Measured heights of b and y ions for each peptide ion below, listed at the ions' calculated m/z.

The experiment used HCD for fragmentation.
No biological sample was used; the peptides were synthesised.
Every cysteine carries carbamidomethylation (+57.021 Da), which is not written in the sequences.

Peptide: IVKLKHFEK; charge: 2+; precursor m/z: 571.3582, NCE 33
pk 147.113 293 "y1+"
pk 213.160 221 "b2+"
pk 276.155 83 "y2+"
pk 341.255 63 "b3+"
pk 423.224 204 "y3+"
pk 454.339 176 "b4+"
pk 465.282 686 "y7++"
pk 498.305 70 "b8++"
pk 514.816 443 "y8++"
pk 560.283 480 "y4+"
pk 688.378 345 "y5+"
pk 801.462 823 "y6+"
pk 866.561 74 "b7+"
pk 929.557 999 "y7+"
pk 995.604 71 "b8+"
pk 1028.625 176 "y8+"

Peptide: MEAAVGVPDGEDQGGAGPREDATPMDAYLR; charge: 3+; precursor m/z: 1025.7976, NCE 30
pk 175.119 56 "y1+"
pk 261.090 130 "b2+"
pk 332.127 240 "b3+"
pk 403.165 199 "b4+"
pk 502.233 46 "b5+"
pk 522.303 179 "y4+"
pk 559.254 176 "b6+"
pk 658.323 71 "b7+"
pk 767.870 17 "y13++"
pk 831.899 19 "y15++"
pk 865.424 32 "y7+"
pk 888.920 24 "y17++"
pk 952.950 397 "y18++"
pk 966.471 19 "y8+"
pk 1010.463 83 "y19++"
pk 1037.508 78 "y9+"
pk 1103.495 268 "y21++"
pk 1161.009 42 "y22++"
pk 1209.535 999 "y23++"
pk 1259.069 46 "y24++"
pk 1287.580 340 "y25++"
pk 1337.114 68 "y26++"
pk 1372.633 21 "y27++"
pk 1408.151 19 "y28++"

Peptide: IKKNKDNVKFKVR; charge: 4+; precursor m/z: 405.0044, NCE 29
pk 175.119 40 "y1+"
pk 201.645 8 "y3++"
pk 242.186 20 "b2+"
pk 242.666 4 "b4++"
pk 274.187 60 "y2+"
pk 275.179 60 "y4++"
pk 297.524 2 "y7+++"
pk 306.713 25 "b5++"
pk 335.866 4 "y8+++"
pk 339.227 38 "y5++"
pk 356.889 16 "b9+++"
pk 364.227 25 "b6++"
pk 378.565 10 "y9+++"
pk 388.761 23 "y6++"
pk 402.282 107 "y3+"
pk 405.912 16 "b10+++"
pk 416.579 31 "y10+++"
pk 421.248 10 "b7++"
pk 445.782 88 "y7++"
pk 448.610 14 "b11+++"
pk 459.277 541 "y11+++"
pk 470.782 32 "b8++"
pk 481.633 7 "b12+++"
pk 484.324 6 "b4+"
pk 501.975 999 "y12+++"
pk 503.296 97 "y8++"
pk 534.830 18 "b9++"
pk 549.351 202 "y4+"
pk 567.343 41 "y9++"
pk 608.364 3 "b10++"
pk 612.419 3 "b5+"
pk 624.365 141 "y10++"
pk 677.446 52 "y5+"
pk 688.412 66 "y11++"
pk 776.514 5 "y6+"
pk 890.557 5 "y7+"
pk 940.557 5 "b8+"
pk 1005.584 7 "y8+"
pk 1133.679 2 "y9+"

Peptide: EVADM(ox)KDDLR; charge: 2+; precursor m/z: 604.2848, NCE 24
pk 175.119 41 "y1+"
pk 229.118 84 "b2+"
pk 288.203 999 "y2+"
pk 300.155 20 "b3+"
pk 397.197 107 "y6++"
pk 403.230 67 "y3+"
pk 415.182 39 "b4+"
pk 454.711 67 "y7++"
pk 490.229 410 "y8++"
pk 518.257 54 "y4+"
pk 539.763 101 "y9++"
pk 562.218 14 "b5+"
pk 646.352 64 "y5+"
pk 793.387 78 "y6+"
pk 805.340 33 "b7+"
pk 908.414 77 "y7+"
pk 920.367 518 "b8+"
pk 979.451 154 "y8+"
pk 1033.451 10 "b9+"

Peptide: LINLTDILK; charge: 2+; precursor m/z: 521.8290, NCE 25
pk 147.113 21 "y1+"
pk 227.175 327 "b2+"
pk 260.197 16 "y2+"
pk 341.218 100 "b3+"
pk 351.723 1 "y6++"
pk 373.281 16 "y3+"
pk 408.745 20 "y7++"
pk 454.302 16 "b4+"
pk 465.287 42 "y8++"
pk 488.308 23 "y4+"
pk 555.350 4 "b5+"
pk 589.356 125 "y5+"
pk 670.377 19 "b6+"
pk 702.440 111 "y6+"
pk 783.461 9 "b7+"
pk 816.483 999 "y7+"
pk 896.545 3 "b8+"
pk 929.567 64 "y8+"

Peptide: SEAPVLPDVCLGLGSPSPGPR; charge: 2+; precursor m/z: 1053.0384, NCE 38
pk 175.119 58 "y1+"
pk 217.082 130 "b2+"
pk 288.119 128 "b3+"
pk 385.172 105 "b4+"
pk 426.246 104 "y4+"
pk 484.240 67 "b5+"
pk 610.331 104 "y6+"
pk 754.384 165 "y8+"
pk 867.468 60 "y9+"
pk 924.490 239 "y10+"
pk 1037.574 152 "y11+"
pk 1197.604 209 "y12+"
pk 1296.673 234 "y13+"
pk 1411.700 59 "y14+"
pk 1508.753 999 "y15+"
pk 1621.837 95 "y16+"

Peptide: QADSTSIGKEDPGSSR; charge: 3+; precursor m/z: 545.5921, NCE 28
pk 175.119 20 "y1+"
pk 200.103 61 "b2+"
pk 252.132 300 "y5++"
pk 262.151 15 "y2+"
pk 309.646 32 "y6++"
pk 315.130 15 "b3+"
pk 349.183 26 "y3+"
pk 406.204 101 "y4+"
pk 438.215 58 "y8++"
pk 466.725 459 "y9++"
pk 503.257 999 "y5+"
pk 523.267 233 "y10++"
pk 566.783 552 "y11++"
pk 617.307 290 "y12++"
pk 618.284 134 "y6+"
pk 660.823 200 "y13++"
pk 718.337 389 "y14++"
pk 747.327 184 "y7+"
pk 753.855 130 "y15++"
pk 875.422 21 "y8+"
pk 932.443 99 "y9+"
pk 1132.559 5 "y11+"

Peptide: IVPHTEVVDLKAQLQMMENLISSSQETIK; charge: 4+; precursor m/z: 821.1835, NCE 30
pk 147.113 73 "y1+"
pk 213.160 95 "b2+"
pk 260.197 40 "y2+"
pk 310.213 43 "b3+"
pk 361.245 49 "y3+"
pk 440.225 22 "y8++"
pk 490.287 28 "y4+"
pk 496.767 41 "y9++"
pk 552.308 23 "b10++"
pk 557.986 48 "b15+++"
pk 601.666 20 "b16+++"
pk 618.346 57 "y5+"
pk 645.346 19 "b17+++"
pk 677.362 31 "b6+"
pk 688.360 27 "b18+++"
pk 705.378 154 "y6+"
pk 715.904 49 "b13++"
pk 764.069 175 "b20+++"
pk 764.736 126 "y20+++"
pk 772.446 65 "b14++"
pk 776.430 49 "b7+"
pk 792.410 245 "y7+"
pk 836.475 141 "b15++"
pk 875.499 67 "b8+"
pk 879.442 999 "y8+"
pk 901.995 203 "b16++"
pk 926.463 77 "y16++"
pk 967.516 94 "b17++"
pk 974.496 51 "b26+++"
pk 990.525 56 "b9+"
pk 991.507 37 "y26+++"
pk 992.526 375 "y9+"
pk 1032.037 116 "b18++"
pk 1089.058 277 "b19++"
pk 1090.058 197 "y19++"
pk 1103.609 61 "b10+"
pk 1105.610 47 "y10+"
pk 1145.600 138 "b20++"
pk 1146.601 112 "y20++"
pk 1219.653 41 "y11+"

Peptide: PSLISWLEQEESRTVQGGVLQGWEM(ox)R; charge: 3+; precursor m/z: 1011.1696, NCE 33
pk 175.119 121 "y1+"
pk 185.092 505 "b2+"
pk 298.176 999 "b3+"
pk 411.260 211 "b4+"
pk 498.292 104 "b5+"
pk 684.372 59 "b6+"
pk 822.356 57 "y6+"
pk 828.915 140 "b14++"
pk 860.433 81 "y15++"
pk 924.955 79 "y16++"
pk 989.476 79 "y17++"
pk 1053.505 207 "y18++"
pk 1118.027 272 "y19++"
pk 1148.552 78 "y10+"
pk 1174.569 306 "y20++"
pk 1267.608 234 "y21++"
pk 1311.124 678 "y22++"
pk 1312.642 115 "b11+"
pk 1367.666 166 "y23++"

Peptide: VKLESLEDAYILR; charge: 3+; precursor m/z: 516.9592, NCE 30
pk 175.119 202 "y1+"
pk 201.147 24 "y3++"
pk 228.171 68 "b2+"
pk 282.679 108 "y4++"
pk 288.203 413 "y2+"
pk 341.255 40 "b3+"
pk 400.232 54 "b7++"
pk 401.287 816 "y3+"
pk 457.745 71 "b8++"
pk 470.297 74 "b4+"
pk 493.264 23 "b9++"
pk 557.329 126 "b5+"
pk 564.350 999 "y4+"
pk 635.388 368 "y5+"
pk 670.413 169 "b6+"
pk 725.401 43 "y12++"
pk 750.414 619 "y6+"
pk 799.456 66 "b7+"
pk 879.457 183 "y7+"
pk 914.483 233 "b8+"
pk 985.520 111 "b9+"
pk 1148.583 20 "b10+"